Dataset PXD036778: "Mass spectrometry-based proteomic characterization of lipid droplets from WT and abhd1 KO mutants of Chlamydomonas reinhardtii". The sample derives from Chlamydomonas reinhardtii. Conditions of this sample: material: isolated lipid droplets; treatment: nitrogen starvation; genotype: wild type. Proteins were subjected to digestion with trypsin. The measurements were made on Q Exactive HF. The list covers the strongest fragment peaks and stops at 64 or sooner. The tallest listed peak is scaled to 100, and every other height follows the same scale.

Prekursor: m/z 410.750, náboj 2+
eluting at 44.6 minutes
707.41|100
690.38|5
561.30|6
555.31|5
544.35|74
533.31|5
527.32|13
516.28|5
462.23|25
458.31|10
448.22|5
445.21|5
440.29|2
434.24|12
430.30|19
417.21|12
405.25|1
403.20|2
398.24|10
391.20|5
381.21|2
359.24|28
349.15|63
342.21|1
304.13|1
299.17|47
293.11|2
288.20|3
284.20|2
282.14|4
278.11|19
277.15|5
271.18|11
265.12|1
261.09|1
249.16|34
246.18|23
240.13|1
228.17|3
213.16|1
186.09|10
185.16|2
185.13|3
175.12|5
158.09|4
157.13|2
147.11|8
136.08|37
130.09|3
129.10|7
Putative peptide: LYNALVK (confidence 0.99)
Modified residues: none
Chemical formula: C39H65N9O10
Intensity explained: 82%
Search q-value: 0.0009
Explained peaks: {"129.10": "y1-H2O", "130.09": "y1-NH3", "136.08": "Y immonium", "147.11": "y1", "157.13": "int AL-CO", "158.09": "int NA-CO", "185.13": "int AL", "185.16": "int LV-CO", "186.09": "int NA", "213.16": "int LV", "228.17": "y2-H2O", "246.18": "y2", "249.16": "a2", "277.15": "b2", "278.11": "int YN", "284.20": "int ALV", "299.17": "int NAL", "349.15": "int YNA", "391.20": "b3", "398.24": "int NALV", "430.30": "y4", "434.24": "a4", "445.21": "b4-NH3", "462.23": "b4", "527.32": "y5-NH3", "544.35": "y5", "690.38": "y6-NH3", "707.41": "y6"}